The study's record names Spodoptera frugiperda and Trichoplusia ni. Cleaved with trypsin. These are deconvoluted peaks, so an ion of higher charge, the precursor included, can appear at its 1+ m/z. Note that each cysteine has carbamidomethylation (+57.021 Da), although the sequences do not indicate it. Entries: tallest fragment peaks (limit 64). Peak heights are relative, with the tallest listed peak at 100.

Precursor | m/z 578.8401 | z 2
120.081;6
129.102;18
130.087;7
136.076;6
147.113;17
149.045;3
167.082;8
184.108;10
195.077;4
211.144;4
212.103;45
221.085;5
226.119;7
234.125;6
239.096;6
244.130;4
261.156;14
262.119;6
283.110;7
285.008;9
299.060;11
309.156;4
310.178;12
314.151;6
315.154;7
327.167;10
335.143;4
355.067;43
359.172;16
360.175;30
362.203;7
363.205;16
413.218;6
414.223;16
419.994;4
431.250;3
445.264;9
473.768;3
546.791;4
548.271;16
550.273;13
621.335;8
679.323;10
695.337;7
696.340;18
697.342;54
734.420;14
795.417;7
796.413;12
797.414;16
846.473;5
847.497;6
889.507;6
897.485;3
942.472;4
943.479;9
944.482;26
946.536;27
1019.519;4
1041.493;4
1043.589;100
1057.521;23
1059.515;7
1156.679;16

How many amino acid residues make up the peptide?
10 residues.

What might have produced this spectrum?
IPGPQQLIYK
Chance of being right: 99%
Other candidates: -

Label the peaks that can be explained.
129.102  y1-H2O
130.087  y1-NH3
136.076  imm(Y)
147.113  y1
211.144  b2
310.178  y2
445.264  y7^2+
473.768  y8^2+
621.335  b6
734.420  b7
847.497  b8
889.507  y7
946.536  y8
1043.589  y9
1156.679  precursor

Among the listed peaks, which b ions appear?
b2, b6, b7 and b8.

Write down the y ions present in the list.
y1, y2, y7, y8 and y9.